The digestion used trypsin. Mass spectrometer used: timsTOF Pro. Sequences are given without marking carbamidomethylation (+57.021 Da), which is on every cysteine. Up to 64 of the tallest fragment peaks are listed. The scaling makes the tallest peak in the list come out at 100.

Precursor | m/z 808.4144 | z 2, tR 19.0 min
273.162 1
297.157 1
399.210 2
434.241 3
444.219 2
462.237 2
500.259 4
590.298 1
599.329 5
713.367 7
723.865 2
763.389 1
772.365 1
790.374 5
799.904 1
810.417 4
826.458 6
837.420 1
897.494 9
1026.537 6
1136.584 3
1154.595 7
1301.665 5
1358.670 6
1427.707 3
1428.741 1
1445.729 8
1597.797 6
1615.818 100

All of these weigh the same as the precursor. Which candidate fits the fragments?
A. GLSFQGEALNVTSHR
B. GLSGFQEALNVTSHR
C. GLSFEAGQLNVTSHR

B. Matches among the b and y ions: 11 for A, 13 for B and 8 for C.

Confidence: 99%
What each peak is: y3 at 399.210, y4 at 500.259, y5 at 599.329, y6 at 713.367, y7 at 826.458, y8 at 897.494, y9 at 1026.537, y10 at 1154.595, y11 at 1301.665, y13 at 1445.729, b5 at 462.237, b6 at 590.298, b8 at 790.374, y10-H2O at 1136.584, y13-H2O at 1427.707, b4-H2O at 297.157, b8-H2O at 772.365, a5 at 434.241, p-NH3 2+ at 799.904, p at 1615.818